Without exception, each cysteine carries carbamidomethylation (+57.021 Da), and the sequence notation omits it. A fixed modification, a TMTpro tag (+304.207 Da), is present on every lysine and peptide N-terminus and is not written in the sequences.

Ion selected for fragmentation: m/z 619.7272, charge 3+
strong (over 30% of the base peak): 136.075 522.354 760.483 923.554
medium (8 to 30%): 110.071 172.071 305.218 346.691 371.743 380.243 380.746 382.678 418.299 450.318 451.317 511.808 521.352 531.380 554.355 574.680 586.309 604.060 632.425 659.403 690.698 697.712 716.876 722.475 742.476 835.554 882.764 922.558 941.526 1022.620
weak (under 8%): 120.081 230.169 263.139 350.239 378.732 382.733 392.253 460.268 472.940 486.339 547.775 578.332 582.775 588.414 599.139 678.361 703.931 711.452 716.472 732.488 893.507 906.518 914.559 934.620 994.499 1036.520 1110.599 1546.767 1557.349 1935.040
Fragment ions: 760.483 b4+, 136.075 Imm-Y, 923.554 b5+, 522.354 y2+, 451.317 y1+, 531.380 b2+, 722.475 y4+, 1022.620 b6+, 632.425 b3+, 835.554 y5+, 418.299 b1+, 742.476 b4-H2O+, 906.518 b5-NH3+, 732.488 a4+, 263.139 internal YV, 934.620 y6+
Proposed peptide: LLTQYVLSLAK
Estimated probability: 99%
Calculated mass: 1856.1632 Da | Error: -1.9 ppm | Share of listed intensity explained: 49% | From protein: AP-3 complex subunit beta-2 (AP3B2, Q13367) | Location: 558-568 | Protein's organism: Homo sapiens | Neutral mass: 1856.160 Da | Order not fixed by the main ion series: S8-L9

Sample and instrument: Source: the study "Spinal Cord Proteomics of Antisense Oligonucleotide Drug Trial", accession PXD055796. The specimen is from Homo sapiens. Conditions of this sample: run type: fraction series; material: spinal cord tissue; extract: high-pH reversed-phase peptide fraction; fraction: 62. Peptides were generated by digestion with trypsin. Spectra from Orbitrap Astral, fragmentation method HCD.